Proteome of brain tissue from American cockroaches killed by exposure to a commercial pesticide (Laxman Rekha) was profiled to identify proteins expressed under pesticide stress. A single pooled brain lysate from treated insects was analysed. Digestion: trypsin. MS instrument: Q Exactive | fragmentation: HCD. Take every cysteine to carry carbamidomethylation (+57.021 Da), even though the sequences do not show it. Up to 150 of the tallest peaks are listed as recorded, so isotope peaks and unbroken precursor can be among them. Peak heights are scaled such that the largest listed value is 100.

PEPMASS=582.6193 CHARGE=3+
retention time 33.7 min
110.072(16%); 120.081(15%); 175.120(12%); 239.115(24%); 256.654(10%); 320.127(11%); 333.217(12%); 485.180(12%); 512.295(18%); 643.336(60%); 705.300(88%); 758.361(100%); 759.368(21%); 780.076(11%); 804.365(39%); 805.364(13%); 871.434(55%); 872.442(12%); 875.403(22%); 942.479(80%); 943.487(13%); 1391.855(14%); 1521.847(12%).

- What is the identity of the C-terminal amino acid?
  R (arginine).

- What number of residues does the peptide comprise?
  The peptide has 15 residues.

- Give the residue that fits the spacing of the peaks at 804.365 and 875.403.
  Here the gap is 71.038, a match for alanine (A) with its residue mass of 71.037.

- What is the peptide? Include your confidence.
  - THDFGFVALDMTHVR	secure, 99%

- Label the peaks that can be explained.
  m/z 175.12: y1
m/z 512.30: y4
m/z 256.65: y4 2+
m/z 643.34: y5
m/z 758.36: y6
m/z 871.43: y7
m/z 942.48: y8
m/z 239.12: b2
m/z 705.30: b6
m/z 804.37: b7
m/z 875.40: b8
m/z 320.13: int(DFG)
m/z 485.18: int(DMTH)
m/z 110.07: imm(H)
m/z 120.08: imm(F)
m/z 759.37: y6 iso1
m/z 805.36: b7 iso1
m/z 872.44: y7 iso1
m/z 943.49: y8 iso1

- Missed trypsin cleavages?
  Zero.